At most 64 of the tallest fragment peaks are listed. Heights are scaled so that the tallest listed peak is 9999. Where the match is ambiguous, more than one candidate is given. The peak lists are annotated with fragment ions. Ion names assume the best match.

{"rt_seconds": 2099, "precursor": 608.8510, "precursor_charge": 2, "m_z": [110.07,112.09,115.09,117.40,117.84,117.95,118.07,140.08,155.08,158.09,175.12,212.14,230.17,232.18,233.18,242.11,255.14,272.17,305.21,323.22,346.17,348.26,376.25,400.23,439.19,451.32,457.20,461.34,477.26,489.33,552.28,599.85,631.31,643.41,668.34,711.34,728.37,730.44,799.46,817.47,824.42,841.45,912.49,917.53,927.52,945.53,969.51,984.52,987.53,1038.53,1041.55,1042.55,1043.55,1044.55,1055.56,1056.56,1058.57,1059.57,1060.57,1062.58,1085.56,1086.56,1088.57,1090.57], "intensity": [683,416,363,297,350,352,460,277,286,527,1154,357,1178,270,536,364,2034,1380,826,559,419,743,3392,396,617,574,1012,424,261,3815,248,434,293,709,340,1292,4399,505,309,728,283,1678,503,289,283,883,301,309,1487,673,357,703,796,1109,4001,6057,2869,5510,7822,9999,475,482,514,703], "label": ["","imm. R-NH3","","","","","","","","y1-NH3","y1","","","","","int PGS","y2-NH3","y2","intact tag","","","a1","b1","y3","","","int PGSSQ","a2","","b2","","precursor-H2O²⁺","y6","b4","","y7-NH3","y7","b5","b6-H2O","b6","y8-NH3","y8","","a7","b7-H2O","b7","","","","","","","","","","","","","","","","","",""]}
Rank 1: [TMTpro]-ALPGSSQPR [99%]
PTMs: a TMTpro tag on the N-terminus; Chemical formula: C46[13C]7H90N14[15N]2O16; Theoretical neutral mass: 1215.6896 Da; Share of listed intensity explained: 35%; Cleavages seen: 8 of 8; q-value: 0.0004; Taxon: Homo sapiens; Order not shown by the fragments: none

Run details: In terms of species, the sample is from Homo sapiens. Protease for the digest: trypsin. For these measurements the instrument was Orbitrap Exploris 480 and fragmentation was done by HCD.